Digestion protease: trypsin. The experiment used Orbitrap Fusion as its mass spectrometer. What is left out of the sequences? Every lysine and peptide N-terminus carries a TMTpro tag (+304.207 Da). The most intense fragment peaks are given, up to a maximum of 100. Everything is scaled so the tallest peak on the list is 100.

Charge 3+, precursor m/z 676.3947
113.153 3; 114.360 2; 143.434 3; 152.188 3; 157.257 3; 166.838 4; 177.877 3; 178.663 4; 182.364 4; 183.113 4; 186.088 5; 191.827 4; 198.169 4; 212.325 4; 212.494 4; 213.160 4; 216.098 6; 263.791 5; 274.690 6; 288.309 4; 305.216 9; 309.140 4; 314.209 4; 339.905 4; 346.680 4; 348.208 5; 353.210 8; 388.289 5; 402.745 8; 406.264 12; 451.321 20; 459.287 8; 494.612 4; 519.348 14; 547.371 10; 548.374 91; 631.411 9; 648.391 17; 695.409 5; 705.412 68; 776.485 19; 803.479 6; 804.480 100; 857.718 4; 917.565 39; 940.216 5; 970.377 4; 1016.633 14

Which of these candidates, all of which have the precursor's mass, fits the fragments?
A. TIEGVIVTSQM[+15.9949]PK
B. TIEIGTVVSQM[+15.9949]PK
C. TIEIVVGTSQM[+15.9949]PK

Option A, TIEGVIVTSQM[+15.9949]PK.

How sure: confident, 99%
Annotated peaks: {"213.160": "internal-VI", "216.098": "internal-SQ", "274.690": "y2²⁺", "305.216": "cleaved tag", "314.209": "internal-IVT", "348.208": "y3²⁺", "406.264": "b1", "451.321": "y1", "519.348": "b2", "548.374": "y2", "631.411": "y3-CH4SO", "648.391": "b3", "695.409": "y3", "705.412": "b4", "776.485": "a5", "804.480": "b5", "917.565": "b6", "1016.633": "b7"}